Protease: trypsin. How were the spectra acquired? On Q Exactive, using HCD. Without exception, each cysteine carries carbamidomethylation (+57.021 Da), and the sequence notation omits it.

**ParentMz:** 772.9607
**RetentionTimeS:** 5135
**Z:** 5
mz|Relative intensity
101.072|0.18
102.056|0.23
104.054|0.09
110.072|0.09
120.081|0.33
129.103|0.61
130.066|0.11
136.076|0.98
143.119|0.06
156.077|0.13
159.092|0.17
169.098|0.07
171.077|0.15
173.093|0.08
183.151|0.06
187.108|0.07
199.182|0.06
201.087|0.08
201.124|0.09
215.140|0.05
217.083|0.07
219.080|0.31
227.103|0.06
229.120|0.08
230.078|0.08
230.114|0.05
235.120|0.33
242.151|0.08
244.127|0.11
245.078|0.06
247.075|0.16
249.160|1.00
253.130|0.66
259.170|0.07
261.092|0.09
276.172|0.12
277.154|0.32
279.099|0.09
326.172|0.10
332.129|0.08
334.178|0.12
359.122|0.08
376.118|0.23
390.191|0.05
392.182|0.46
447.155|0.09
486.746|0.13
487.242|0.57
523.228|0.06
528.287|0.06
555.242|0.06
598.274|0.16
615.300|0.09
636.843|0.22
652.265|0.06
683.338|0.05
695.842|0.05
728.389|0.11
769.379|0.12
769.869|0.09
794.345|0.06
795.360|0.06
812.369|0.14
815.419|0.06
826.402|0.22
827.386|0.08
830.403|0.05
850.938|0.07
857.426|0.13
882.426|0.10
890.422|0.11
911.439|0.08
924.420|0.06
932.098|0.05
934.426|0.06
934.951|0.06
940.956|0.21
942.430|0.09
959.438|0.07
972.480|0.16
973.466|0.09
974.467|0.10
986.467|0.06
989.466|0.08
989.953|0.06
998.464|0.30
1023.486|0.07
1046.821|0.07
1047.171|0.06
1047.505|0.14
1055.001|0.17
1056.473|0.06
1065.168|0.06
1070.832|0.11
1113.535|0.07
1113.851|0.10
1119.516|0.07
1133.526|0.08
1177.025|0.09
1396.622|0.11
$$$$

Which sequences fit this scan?
LYDMEAAFKPEVNDELDTQNFEKFEEIQPHPH
Confidence: confident, 99%

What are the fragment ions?
a2 at 249.16, immonium Y at 136.08, y2 at 253.13, y4 at 487.24, b3 at 392.18, immonium F at 120.08, y2-H2O at 235.12, b2 at 277.15, int DM-CO at 219.08, y16^2 at 998.46, immonium E at 102.06, int DME at 376.12, y13^2 at 826.40, y15^2 at 940.96, immonium Q at 101.07, y17^2 at 1055.00, y5-NH3 at 598.27, int DM at 247.08, b14^2 at 812.37, y1 at 156.08, y7 at 857.43, int FK at 276.17, y12^2 at 769.38, y14^2 at 890.42, y6 at 728.39, y23^2 at 1396.62, y4^2 at 244.13, int PEV at 326.17, int YD at 279.10, int ME at 261.09, immonium M at 104.05, y19^2 at 1177.03, int EV-CO at 201.12, int DMEA at 447.16, immonium H at 110.07, y5 at 615.30, int NDE at 359.12, int ND at 230.08, int IQ at 242.15, int EV at 229.12, int EA-CO at 173.09, int MEA at 332.13, int EA at 201.09, y16-H2O^2 at 989.47, y9 at 1133.53, y28^3 at 1113.54, y18^2 at 1119.52, y26^3 at 1046.82, int DT at 217.08, y16-NH3^2 at 989.95, b5 at 652.27, b7 at 794.35, int PEVND at 555.24, b4 at 523.23, y8 at 986.47, int PE at 227.10, b16-H2O^2 at 924.42, int DE at 245.08, y11^2 at 695.84, y3 at 390.19, int TQ at 230.11

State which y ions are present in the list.
y1, y2, y3, y4, y5, y6, y7, y8, y9, y11, y12, y13, y14, y15, y16, y17, y18, y19, y23, y26 and y28.

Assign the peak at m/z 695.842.
The ion at m/z 695.842 is y11^2, corresponding to the last 11 residues (EKFEEIQPHPH), charge 2+.

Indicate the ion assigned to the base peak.
That peak, m/z 249.160, is a2: the first 2 residues (LY), charge 1+, minus CO.

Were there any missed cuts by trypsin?
Missed after K23; count 1.